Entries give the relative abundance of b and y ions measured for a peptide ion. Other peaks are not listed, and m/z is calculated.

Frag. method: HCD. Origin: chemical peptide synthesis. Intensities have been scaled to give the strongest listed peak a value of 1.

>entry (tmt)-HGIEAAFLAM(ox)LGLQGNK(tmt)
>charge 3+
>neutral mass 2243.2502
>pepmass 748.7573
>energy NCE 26
338.203;0.06 y4++
367.229;0.02 b1+
369.211;0.05 b5++
376.276;0.12 y1+
394.745;0.03 y5++
404.729;0.22 b6++
423.256;0.02 y6++
478.264;0.36 b7++
479.798;0.07 y7++
490.319;0.15 y2+
534.806;0.38 b8++
537.335;0.01 b3+
547.340;0.85 y3+
553.315;0.06 y8++
570.324;0.69 b9++
588.834;0.05 y9++
643.842;1.00 b10++
666.377;0.02 b4+
675.399;0.50 y4+
700.384;0.22 b11++
728.895;0.63 b12++
737.414;0.04 b5+
785.437;0.10 b13++
788.483;0.16 y5+
808.451;0.13 b6+
845.504;0.53 y6+
849.466;0.11 b14++
877.977;0.05 b15++
934.998;0.01 b16++
955.520;0.15 b7+
958.588;0.11 y7+
1068.604;0.12 b8+
1105.624;0.05 y8+
1139.641;0.12 b9+
1176.661;0.03 y9+
1286.677;0.04 b10+
1399.760;0.01 b11+
1456.782;0.01 b12+

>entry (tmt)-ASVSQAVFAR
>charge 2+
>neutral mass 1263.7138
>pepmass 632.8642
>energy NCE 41
175.119;0.82 y1+
246.156;0.12 y2+
301.207;0.30 b1+
388.239;0.41 b2+
393.224;0.12 y3+
487.308;0.41 b3+
492.293;0.07 y4+
563.330;0.11 y5+
574.340;0.31 b4+
691.389;0.08 y6+
702.398;0.70 b5+
773.435;1.00 b6+
778.421;0.22 y7+
872.504;0.36 b7+
877.489;0.12 y8+
964.521;0.31 y9+
1019.572;0.08 b8+

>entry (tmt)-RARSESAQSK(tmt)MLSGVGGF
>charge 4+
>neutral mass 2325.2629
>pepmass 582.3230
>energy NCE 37
166.086;0.97 y1+
223.108;0.33 y2+
280.129;0.14 y3+
307.208;0.02 b3++
372.542;0.02 b8+++
379.198;0.01 y4+
386.271;0.01 b1+
401.553;0.02 b9+++
415.246;0.04 b5++
494.280;0.02 b7++
520.639;0.29 b10+++
558.310;0.05 b8++
564.319;0.37 b11+++
602.014;0.22 b12+++
631.024;0.18 b13+++
650.031;1.00 b14+++
683.054;0.19 b15+++
702.061;0.27 b16+++
721.069;0.20 b17+++
974.544;0.03 b14++

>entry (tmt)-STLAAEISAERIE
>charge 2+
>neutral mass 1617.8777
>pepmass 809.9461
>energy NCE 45
148.060;0.15 y1+
261.145;0.12 y2+
317.202;0.64 b1+
417.246;0.52 y3+
418.250;0.88 b2+
531.334;0.68 b3+
602.371;1.00 b4+
617.325;0.11 y5+
673.408;0.73 b5+
704.357;0.10 y6+
802.451;0.99 b6+
817.441;0.28 y7+
915.535;0.11 b7+
1017.521;0.06 y9+
1088.558;0.07 y10+
1202.647;0.07 b10+

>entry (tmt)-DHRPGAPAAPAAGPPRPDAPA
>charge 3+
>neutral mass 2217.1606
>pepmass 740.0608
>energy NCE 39
187.108;0.60 y2+
258.145;0.08 y3+
319.682;0.14 b3++
345.197;1.00 b1+
368.209;0.03 b4++
396.719;0.06 b5++
410.719;0.04 y8++
432.238;0.17 b6++
470.225;0.08 y5+
480.764;0.19 b7++
482.256;0.11 b2+
516.283;0.46 b8++
551.801;0.63 b9++
558.793;0.06 y12++
600.328;0.27 b10++
626.326;0.03 y6+
635.846;0.42 b11++
638.357;0.10 b3+
671.365;0.26 b12++
678.357;0.07 y15++
699.876;0.54 b13++
723.378;0.11 y7+
748.402;0.04 b14++
796.928;0.03 b15++
820.431;0.23 y8+
863.469;0.06 b6+
877.453;0.34 y9+
937.493;0.54 y20++
948.490;0.34 y10+
960.521;0.02 b7+
981.019;0.05 b18++
1016.537;0.02 b19++
1019.527;0.26 y11+
1031.558;0.16 b8+
1102.595;0.14 b9+
1116.580;0.43 y12+
1187.617;0.07 y13+
1355.707;0.10 y15+
1398.744;0.03 b13+
1580.818;0.11 y18+

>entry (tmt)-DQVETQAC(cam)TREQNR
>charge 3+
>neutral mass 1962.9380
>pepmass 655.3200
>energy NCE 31
175.119;0.67 y1+
345.197;0.33 b1+
417.220;0.33 y3+
473.256;0.33 b2+
572.324;0.67 b3+
632.297;1.00 y10++
701.367;1.00 b4+
702.364;0.33 y5+

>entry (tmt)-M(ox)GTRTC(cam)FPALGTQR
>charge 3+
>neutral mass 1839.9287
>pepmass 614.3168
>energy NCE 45
175.119;0.82 y1+
303.178;0.10 y2+
371.714;0.03 y7++
377.206;0.03 b1+
404.225;0.05 y3+
434.227;0.01 b2+
461.247;0.26 y4+
476.731;0.02 b6++
535.275;0.02 b3+
550.265;0.04 b7++
574.331;0.26 y5+
598.791;0.02 b8++
634.310;0.03 b9++
645.368;0.34 y6+
653.838;0.22 y11++
704.362;0.06 y12++
732.872;0.28 y13++
742.421;1.00 y7+
889.489;0.21 y8+
1049.520;0.23 y9+
1150.567;0.17 y10+
1464.738;0.01 y13+

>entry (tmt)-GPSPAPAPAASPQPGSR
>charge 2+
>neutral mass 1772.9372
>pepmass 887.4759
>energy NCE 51
175.119;0.35 y1+
262.151;0.06 y2+
287.192;1.00 b1+
319.172;0.05 y3+
384.244;0.15 b2+
400.206;0.10 y8++
416.225;0.43 y4+
471.276;0.74 b3+
484.251;0.03 y10++
544.284;0.01 y5+
568.329;0.05 b4+
639.366;0.61 b5+
641.337;0.23 y6+
728.369;0.07 y7+
736.419;0.05 b6+
799.406;0.07 y8+
807.456;0.22 b7+
870.443;0.05 y9+
967.496;0.09 y10+
975.546;0.02 b9+
1038.533;0.03 y11+
1135.585;0.06 y12+
1303.675;0.01 y14+

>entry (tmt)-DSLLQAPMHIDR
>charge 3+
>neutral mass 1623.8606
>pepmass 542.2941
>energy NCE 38
175.119;0.32 y1+
270.648;0.19 y4++
290.146;0.05 y2+
336.168;0.04 y5++
345.197;0.05 b1+
384.695;0.20 y6++
403.230;0.11 y3+
420.213;0.02 y7++
432.229;0.23 b2+
540.289;0.29 y4+
545.313;1.00 b3+
597.327;0.02 y10++
658.397;0.60 b4+
671.329;0.17 y5+
768.382;0.64 y6+
786.456;0.28 b5+
839.419;0.15 y7+
857.493;0.10 b6+
967.478;0.07 y8+

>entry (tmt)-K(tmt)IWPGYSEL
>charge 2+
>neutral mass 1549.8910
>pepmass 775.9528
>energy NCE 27
261.145;0.02 y2+
348.177;0.04 y3+
492.326;0.04 b4++
511.240;0.01 y4+
520.836;0.15 b5++
587.428;0.12 b1+
602.368;0.48 b6++
645.884;0.40 b7++
665.314;0.55 y6+
700.512;0.20 b2+
710.405;1.00 b8++
851.393;0.10 y7+
886.591;0.48 b3+
1040.666;0.04 b5+
1203.729;0.04 b6+
1290.761;0.02 b7+

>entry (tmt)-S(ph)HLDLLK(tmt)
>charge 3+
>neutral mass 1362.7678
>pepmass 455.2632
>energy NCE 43
267.617;0.18 b2++
324.159;0.02 b3++
376.276;1.00 y1+
381.673;0.15 b4++
397.169;0.12 b1+
489.360;0.56 y2+
534.227;0.05 b2+
602.444;0.18 y3+
717.471;0.13 y4+
762.339;0.03 b4+

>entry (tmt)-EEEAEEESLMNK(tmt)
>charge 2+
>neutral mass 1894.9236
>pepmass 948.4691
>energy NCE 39
359.213;0.90 b1+
376.276;0.98 y1+
488.255;0.77 b2+
490.319;0.83 y2+
617.298;1.00 b3+
621.359;0.64 y3+
688.335;0.60 b4+
734.443;0.23 y4+
817.378;0.85 b5+
821.475;0.57 y5+
946.420;0.87 b6+
950.518;0.37 y6+
1075.463;0.69 b7+
1079.560;0.27 y7+
1162.495;0.57 b8+
1208.603;0.18 y8+
1275.579;0.38 b9+
1279.640;0.20 y9+
1406.620;0.18 b10+
1408.683;0.11 y10+
1520.662;0.09 b11+
1537.725;0.07 y11+